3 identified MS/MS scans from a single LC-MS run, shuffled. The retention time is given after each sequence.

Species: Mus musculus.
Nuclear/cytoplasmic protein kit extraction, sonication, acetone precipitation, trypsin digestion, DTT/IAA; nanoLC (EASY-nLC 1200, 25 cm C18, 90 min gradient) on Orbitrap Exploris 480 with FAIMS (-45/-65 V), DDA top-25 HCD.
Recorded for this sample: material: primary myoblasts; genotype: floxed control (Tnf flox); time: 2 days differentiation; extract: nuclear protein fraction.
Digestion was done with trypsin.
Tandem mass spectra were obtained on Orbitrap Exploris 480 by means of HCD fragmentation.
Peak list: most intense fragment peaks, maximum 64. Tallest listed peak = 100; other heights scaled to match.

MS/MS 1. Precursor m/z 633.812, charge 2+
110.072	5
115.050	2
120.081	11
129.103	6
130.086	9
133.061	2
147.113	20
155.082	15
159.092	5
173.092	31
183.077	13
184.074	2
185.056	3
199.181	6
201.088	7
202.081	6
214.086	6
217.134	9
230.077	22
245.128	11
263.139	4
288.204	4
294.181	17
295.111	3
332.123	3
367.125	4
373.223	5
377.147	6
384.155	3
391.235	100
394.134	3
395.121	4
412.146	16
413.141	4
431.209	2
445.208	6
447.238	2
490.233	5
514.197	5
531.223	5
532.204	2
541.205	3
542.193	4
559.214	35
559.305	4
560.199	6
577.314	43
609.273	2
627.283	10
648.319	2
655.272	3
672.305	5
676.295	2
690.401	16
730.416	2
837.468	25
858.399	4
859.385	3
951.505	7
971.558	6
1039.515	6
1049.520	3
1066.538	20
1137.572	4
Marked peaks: y1 at 147.113; y2 at 294.181; y3 at 391.235; y4 at 577.314; y5 at 690.401; y6 at 837.468; y7 at 951.505; y8 at 1066.538; y9 at 1137.572; b2 at 201.088; y1-H2O at 129.103; y1-NH3 at 130.086; y3-H2O at 373.223; y4-H2O at 559.305; y8-NH3 at 1049.520; b2-H2O at 183.077; b4-H2O at 412.146; b5-H2O at 559.214; b5-NH3 at 560.199; b6-H2O at 672.305; a2 at 173.092; int N[Deamidated]N-CO at 202.081; int PF-CO at 217.134; int N[Deamidated]N at 230.077; int PF at 245.128; int N[Deamidated]NF at 377.147; int WPF at 431.209; int FLW at 447.238; int N[Deamidated]NFL at 490.233; imm. F at 120.081; imm. W at 159.092
Putative IDs:
* EAN[Deamidated]NFLWPFK, very strong
Elution time: 82.3 minutes

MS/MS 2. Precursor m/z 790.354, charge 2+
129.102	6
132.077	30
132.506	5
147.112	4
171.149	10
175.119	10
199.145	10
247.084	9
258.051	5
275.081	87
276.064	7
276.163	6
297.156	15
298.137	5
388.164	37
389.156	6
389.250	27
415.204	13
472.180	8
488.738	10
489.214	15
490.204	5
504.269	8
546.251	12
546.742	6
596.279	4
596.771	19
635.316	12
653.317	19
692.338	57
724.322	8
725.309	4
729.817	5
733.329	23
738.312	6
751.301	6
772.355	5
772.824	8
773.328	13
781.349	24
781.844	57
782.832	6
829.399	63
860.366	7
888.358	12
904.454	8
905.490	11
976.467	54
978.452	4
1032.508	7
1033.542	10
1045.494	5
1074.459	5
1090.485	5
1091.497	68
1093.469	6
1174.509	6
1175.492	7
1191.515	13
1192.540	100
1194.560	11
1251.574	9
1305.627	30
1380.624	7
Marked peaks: y1 at 175.119; y2 at 276.163; y3 at 389.250; y5 at 635.316; y6 at 692.338; y7 at 829.399; y7^2 at 415.204; y8 at 976.467; y8^2 at 488.738; y9 at 1091.497; y9^2 at 546.251; y10 at 1192.540; y10^2 at 596.771; y11 at 1305.627; y11^2 at 653.317; y12^2 at 733.329; b2 at 275.081; b3 at 388.164; b4 at 489.214; b6 at 751.301; b7 at 888.358; y9-NH3 at 1074.459; y12-H2O^2 at 724.322; b2-NH3 at 258.051; b4-NH3 at 472.180; a2 at 247.084; a7 at 860.366; precursor-H2O^2 at 781.349; precursor-NH3^2 at 781.844
Putative IDs:
* NC[Carbamidomethyl]LTN[Deamidated]FHGMDLTR, very strong
Elution time: 50.3 minutes

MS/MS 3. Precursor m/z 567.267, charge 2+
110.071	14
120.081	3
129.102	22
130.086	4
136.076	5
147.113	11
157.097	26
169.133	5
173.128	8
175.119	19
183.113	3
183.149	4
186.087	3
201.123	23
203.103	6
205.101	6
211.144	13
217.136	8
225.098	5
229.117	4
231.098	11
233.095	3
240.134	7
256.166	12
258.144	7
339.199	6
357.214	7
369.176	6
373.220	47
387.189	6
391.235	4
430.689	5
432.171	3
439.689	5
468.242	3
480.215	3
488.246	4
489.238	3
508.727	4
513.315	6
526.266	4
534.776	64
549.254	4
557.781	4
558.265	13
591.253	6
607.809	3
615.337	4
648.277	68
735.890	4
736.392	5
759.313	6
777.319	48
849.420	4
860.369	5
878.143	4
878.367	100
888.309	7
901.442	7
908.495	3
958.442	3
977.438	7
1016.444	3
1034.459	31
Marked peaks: y1 at 175.119; y3 at 373.220; y4 at 488.246; y5 at 591.253; y6 at 648.277; y7 at 777.319; y8 at 878.367; y8^2 at 439.689; y9 at 977.438; y10 at 1034.459; b2 at 157.097; b3 at 256.166; b4 at 357.214; y7-H2O at 759.313; y9-H2O^2 at 480.215; y10-H2O at 1016.444; y10-H2O^2 at 508.727; b4-H2O at 339.199; b5-H2O at 468.242; a2 at 129.102; precursor-H2O^2 at 558.265; int VT-CO at 173.128; int VT-H2O at 183.113; int VT at 201.123; int TE-CO at 203.103; int TE at 231.098; int GVT-H2O at 240.134; int GVT at 258.144; int GVTE at 387.189
Putative IDs:
* VGVTEGCDPTR, very strong
Elution time: 16.4 minutes